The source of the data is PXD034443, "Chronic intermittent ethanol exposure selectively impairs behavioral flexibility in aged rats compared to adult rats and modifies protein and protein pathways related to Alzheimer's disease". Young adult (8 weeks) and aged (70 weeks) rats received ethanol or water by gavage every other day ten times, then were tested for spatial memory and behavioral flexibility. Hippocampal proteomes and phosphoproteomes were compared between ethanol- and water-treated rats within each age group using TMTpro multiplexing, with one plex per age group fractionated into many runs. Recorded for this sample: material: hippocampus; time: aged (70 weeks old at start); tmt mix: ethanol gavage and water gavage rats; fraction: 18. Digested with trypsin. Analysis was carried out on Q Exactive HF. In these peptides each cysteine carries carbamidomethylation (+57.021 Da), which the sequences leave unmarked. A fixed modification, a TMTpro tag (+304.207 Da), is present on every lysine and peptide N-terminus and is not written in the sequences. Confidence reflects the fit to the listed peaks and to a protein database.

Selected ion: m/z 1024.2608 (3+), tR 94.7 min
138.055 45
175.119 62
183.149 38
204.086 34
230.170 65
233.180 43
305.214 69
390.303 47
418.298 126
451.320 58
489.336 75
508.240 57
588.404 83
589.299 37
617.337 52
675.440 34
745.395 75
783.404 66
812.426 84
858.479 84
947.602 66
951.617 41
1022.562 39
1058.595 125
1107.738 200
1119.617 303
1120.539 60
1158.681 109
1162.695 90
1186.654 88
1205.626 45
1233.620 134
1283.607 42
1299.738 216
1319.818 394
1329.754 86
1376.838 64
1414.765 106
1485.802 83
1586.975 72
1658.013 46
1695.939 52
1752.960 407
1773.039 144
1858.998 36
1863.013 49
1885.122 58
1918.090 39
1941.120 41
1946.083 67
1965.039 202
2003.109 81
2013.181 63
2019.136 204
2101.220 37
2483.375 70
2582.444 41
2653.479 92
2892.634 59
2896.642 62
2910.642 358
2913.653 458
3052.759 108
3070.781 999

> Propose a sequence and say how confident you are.
IAVSKPNGPLADLQSLLQSGAQVR (confidence 90%)

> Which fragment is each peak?
- y1, 175.119
- tag ion, 305.214
- a1, 390.303
- b1, 418.298
- b2, 489.336
- b3, 588.404
- y6, 617.337
- b4, 675.440
- y7, 745.395
- y8, 858.479
- y10, 1058.595
- b5, 1107.738
- y11, 1186.654
- y12, 1299.738
- y13, 1414.765
- y14, 1485.802
- y16, 1695.939
- y17, 1752.960
- y21, 2483.375
- y22, 2582.444
- y23, 2653.479
- p, 3070.781

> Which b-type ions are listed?
b1, b2, b3, b4 and b5.

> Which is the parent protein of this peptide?
5'-3' exonuclease PLD3 (Pld3, Q5FVH2), residues 163 to 186.

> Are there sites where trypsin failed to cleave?
The peptide contains none.